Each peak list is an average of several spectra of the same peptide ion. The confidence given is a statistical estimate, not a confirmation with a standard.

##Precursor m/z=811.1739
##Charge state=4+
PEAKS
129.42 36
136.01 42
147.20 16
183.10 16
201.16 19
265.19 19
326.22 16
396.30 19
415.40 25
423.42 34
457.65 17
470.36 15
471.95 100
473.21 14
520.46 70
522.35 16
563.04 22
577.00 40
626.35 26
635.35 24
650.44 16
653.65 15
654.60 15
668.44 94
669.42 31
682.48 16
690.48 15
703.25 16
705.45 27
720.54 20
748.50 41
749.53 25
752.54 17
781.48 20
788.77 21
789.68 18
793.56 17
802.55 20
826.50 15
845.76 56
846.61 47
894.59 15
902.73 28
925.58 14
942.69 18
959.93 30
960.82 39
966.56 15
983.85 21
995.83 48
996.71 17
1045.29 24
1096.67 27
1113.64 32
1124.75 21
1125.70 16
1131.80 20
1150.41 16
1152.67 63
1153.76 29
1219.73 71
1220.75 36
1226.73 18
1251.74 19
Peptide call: YEADRLPPPLVADLN(deam)GDGKPEVLLPTHDAK, very strong, 99%
Mods: deamidation on N15; Elemental formula: C145H229N37O47; Matched intensity: 53%; Bonds covered: 15 of 29; Residues whose order the peaks leave open: Y1-R5, D13-D17, G18-K19, P20-V22, P25-T26, H27-A29
Peak identities:
147.20,y1
201.16,y2-17
265.19,a2
423.42,b7^2
470.36,y4
471.95,b8^2
520.46,b9^2
577.00,b10^2
626.35,b11^2
635.35,b5
650.44,y6-18
668.44,y6
669.42,y6 M+1
703.25,y13^2
748.50,b6
749.53,b6 M+1
781.48,y7
894.59,y8
942.69,b8
960.82,y18^2
995.83,y19^2
1152.67,b10
1153.76,b10 M+1
1219.73,y11
1220.75,y11 M+1
1251.74,b11

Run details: The sample analysed here came from Zea mays. Fragmented by HCD. The fragment scans are low resolution (about ±0.5 m/z).